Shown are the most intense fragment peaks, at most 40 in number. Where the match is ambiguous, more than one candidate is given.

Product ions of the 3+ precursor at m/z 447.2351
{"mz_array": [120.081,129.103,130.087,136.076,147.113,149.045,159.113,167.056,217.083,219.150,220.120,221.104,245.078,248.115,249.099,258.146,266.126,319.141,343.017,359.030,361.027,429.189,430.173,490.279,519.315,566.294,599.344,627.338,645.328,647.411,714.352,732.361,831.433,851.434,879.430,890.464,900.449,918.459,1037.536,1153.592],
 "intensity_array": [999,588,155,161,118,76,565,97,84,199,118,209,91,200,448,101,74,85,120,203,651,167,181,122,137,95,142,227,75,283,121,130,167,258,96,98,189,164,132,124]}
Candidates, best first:
1. SVFRHFGSFQK: 0.99
Modified residues: none
Elemental formula: C63H90N18O15
Theoretical neutral mass: 1338.6833 Da
Intensity explained: 49%
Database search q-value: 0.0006
From protein: Scavenger receptor class F member 1 (SCARF1, Q14162)
Position in protein: 707-717
Precursor neutral mass: 1338.683 Da
Stretches of unproven order: S1-V2, F3-R4, F9-Q10
Ions assigned: 120.081: immonium F, 129.103: y1-H2O, 130.087: y1-NH3, 147.113: y1, 159.113: a2, 258.146: y2-NH3, 429.189: internal-HFGS, 490.279: b4, 566.294: y5, 599.344: a5, 627.338: b5, 831.433: b7, 890.464: a8, 900.449: b8-H2O, 918.459: b8, 1153.592: y9

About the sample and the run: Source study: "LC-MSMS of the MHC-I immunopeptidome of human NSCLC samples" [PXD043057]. Organism of origin: Homo sapiens. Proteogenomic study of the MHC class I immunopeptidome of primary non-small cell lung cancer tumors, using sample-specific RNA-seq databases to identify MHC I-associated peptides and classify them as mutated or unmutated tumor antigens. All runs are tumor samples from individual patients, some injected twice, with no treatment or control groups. Conditions of this sample: material: lung tumor tissue; clinical group: non-small cell lung carcinoma; extract: MHC class I immunoprecipitation (W6/32), eluted peptides. Digestion enzyme: none used. The data come from orbitrap.